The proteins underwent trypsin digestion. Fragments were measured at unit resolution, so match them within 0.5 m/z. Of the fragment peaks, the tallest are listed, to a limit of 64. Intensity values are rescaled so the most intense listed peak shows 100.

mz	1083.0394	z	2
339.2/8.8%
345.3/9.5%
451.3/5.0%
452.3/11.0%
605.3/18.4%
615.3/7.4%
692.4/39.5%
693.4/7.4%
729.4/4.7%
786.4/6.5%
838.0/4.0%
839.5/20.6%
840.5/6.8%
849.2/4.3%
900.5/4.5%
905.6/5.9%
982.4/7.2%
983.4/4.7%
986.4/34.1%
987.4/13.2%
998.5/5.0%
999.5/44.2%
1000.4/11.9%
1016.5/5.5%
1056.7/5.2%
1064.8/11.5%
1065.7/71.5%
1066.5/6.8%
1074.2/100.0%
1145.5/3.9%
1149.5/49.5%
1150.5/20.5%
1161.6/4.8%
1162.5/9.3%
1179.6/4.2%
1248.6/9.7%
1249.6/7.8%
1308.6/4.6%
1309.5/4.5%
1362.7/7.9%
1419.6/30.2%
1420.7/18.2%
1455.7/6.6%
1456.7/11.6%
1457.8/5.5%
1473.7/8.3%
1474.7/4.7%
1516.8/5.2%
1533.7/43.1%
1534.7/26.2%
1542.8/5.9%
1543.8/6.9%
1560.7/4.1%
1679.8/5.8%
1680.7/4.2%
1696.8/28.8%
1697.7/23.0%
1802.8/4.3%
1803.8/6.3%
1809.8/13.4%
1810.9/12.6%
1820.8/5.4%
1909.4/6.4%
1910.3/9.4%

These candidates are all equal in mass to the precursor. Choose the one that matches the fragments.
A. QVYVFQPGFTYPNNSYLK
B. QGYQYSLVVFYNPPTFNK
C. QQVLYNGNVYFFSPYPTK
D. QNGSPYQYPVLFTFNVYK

QQVLYNGNVYFFSPYPTK, listed as C.

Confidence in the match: almost certain
What each peak is:
| m/z | ion |
|---|---|
| 339.2 | b3-NH3 |
| 345.3 | y3 |
| 451.3 | b4-H2O |
| 452.3 | b4-NH3 |
| 605.3 | y5 |
| 615.3 | b5-NH3 |
| 692.4 | y6 |
| 693.4 | y6+i |
| 729.4 | b6-NH3 |
| 786.4 | b7-NH3 |
| 839.5 | y7 |
| 840.5 | y7+i |
| 900.5 | b8-NH3 |
| 905.6 | y15(2+) |
| 986.4 | y8 |
| 987.4 | y8+i |
| 998.5 | b9-H2O |
| 999.5 | b9-NH3 |
| 1000.4 | b9-NH3+i |
| 1016.5 | b9 |
| 1074.2 | precursor-H2O(2+) |
| 1149.5 | y9 |
| 1150.5 | y9+i |
| 1161.6 | b10-H2O |
| 1162.5 | b10-NH3 |
| 1179.6 | b10 |
| 1248.6 | y10 |
| 1249.6 | y10+i |
| 1308.6 | b11-H2O |
| 1362.7 | y11 |
| 1419.6 | y12 |
| 1420.7 | y12+i |
| 1455.7 | b12-H2O |
| 1456.7 | b12-NH3 |
| 1457.8 | b12-NH3+i |
| 1473.7 | b12 |
| 1474.7 | b12+i |
| 1516.8 | y13-NH3 |
| 1533.7 | y13 |
| 1534.7 | y13+i |
| 1542.8 | b13-H2O |
| 1543.8 | b13-NH3 |
| 1560.7 | b13 |
| 1679.8 | y14-NH3 |
| 1680.7 | y14-NH3+i |
| 1696.8 | y14 |
| 1697.7 | y14+i |
| 1802.8 | b15-H2O |
| 1803.8 | b15-NH3 |
| 1809.8 | y15 |
| 1810.9 | y15+i |
| 1820.8 | b15 |